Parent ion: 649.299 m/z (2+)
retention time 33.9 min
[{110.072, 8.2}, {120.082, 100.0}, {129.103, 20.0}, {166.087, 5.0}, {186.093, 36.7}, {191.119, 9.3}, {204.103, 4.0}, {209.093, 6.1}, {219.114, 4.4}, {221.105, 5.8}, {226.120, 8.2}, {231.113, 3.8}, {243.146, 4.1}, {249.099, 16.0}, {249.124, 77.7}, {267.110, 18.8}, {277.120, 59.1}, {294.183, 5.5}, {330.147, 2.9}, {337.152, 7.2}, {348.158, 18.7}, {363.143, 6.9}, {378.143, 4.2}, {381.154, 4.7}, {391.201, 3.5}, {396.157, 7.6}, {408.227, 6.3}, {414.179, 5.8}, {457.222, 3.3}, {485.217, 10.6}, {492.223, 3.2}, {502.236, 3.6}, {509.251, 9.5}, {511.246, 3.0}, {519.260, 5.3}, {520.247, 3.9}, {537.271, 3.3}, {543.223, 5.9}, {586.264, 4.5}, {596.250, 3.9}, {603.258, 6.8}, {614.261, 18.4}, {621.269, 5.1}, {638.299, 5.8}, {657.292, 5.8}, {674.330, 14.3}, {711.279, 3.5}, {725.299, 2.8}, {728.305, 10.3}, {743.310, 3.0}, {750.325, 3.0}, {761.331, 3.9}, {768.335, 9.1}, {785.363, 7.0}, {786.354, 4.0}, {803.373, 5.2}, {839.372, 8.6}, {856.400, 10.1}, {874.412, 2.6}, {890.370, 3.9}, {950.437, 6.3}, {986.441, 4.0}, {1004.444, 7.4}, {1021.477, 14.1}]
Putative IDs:
  FEAFEHENKF, 0.99
PTMs: none
Calculated monoisotopic mass: 1296.5775 Da
Species: Homo sapiens
Precursor neutral mass: 1296.583 Da
Fragment assignments:
110.07	imm H
120.08	imm F
166.09	y1+
191.12	internal AF-CO
219.11	internal AF
243.15	internal NK
249.10	internal EH-H2O
249.12	a2+
267.11	internal EH
277.12	b2+
294.18	y2+
330.15	b3-H2O+
348.16	b3+
363.14	internal HEN-H2O
378.14	internal EHE-H2O
381.15	internal HEN
391.20	y3-NH3+
396.16	internal EHE
408.23	y3+
414.18	internal FEH
485.22	internal AFEH
502.24	y8-H2O++
509.25	internal HENK
511.25	y8++
519.26	y4-H2O+
520.25	y4-NH3+
537.27	y4+
543.22	internal FEHE
674.33	y5+
761.33	b6+
785.36	y6-H2O+
786.35	y6-NH3+
803.37	y6+
890.37	b7+
950.44	y7+
1004.44	y8-NH3+
1021.48	y8+

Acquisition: Sample organism: Homo sapiens. MS2 fragmentation method: HCD.